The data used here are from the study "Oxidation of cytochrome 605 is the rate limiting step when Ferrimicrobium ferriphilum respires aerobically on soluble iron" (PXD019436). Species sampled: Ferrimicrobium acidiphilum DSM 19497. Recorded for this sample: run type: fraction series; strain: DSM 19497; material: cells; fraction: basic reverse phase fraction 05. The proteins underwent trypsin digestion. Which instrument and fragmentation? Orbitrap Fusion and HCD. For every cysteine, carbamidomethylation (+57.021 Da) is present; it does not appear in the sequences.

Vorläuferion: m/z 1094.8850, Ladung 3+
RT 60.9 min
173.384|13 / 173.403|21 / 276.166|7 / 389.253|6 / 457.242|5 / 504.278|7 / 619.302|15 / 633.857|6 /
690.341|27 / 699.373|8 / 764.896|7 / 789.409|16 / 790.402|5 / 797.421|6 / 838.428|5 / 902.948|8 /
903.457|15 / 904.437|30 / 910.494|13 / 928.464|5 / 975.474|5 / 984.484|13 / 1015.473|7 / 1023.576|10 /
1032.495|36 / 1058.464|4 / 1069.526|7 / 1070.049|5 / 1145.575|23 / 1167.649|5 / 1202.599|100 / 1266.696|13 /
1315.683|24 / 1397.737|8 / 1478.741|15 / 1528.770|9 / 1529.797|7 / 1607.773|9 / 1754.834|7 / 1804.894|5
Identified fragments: 276.166 y(2) +TR; 389.253 y(3) +I; 504.278 y(4) +D; 619.302 y(5) +D; 690.341 y(6) +A; 789.409 y(7) +V; 904.437 y(8) +D; 1032.495 y(9) +Q; 1145.575 y(10) +L; 1202.599 y(11) +G; 1315.683 y(12) +L; 1478.741 y(13) +Y; 1607.773 y(14) +E; 1754.834 y(15) +F; 457.242 b(4); 797.421 b(8); 910.494 b(9) +I; 1023.576 b(10) +L; 1167.649 b(12) +SG; 1266.696 b(13) +V; 633.857 b(13)^2; 1397.737 b(14) +M; 699.373 b(14)^2; 1528.770 b(15) +M; 764.896 b(15)^2; 838.428 b(16)^2 +F; 1804.894 b(17) +E; 902.948 b(17)^2; 984.484 b(18)^2 +Y; 1069.526 b(20)^2 +LG; 1015.473 y(9)-NH3; 975.474 b(18)-H2O^2; 903.457 b(17)^2 isotope
Candidate peptides: {"DKVNPGSVILSGVMMFEYLGLQDVADDITR": 0.99}
PTMs: none
Precursor mass error: +0.6 ppm
Share of listed intensity explained: 89%
Bond coverage: 21 of 29
Protein's organism: Ferrimicrobium acidiphilum
Measured neutral mass: 3281.633 Da
Specificity: one end was not made by the enzyme
Order not fixed by the main ion series: D1-N4, P5-V8, S11-G12, T29-R30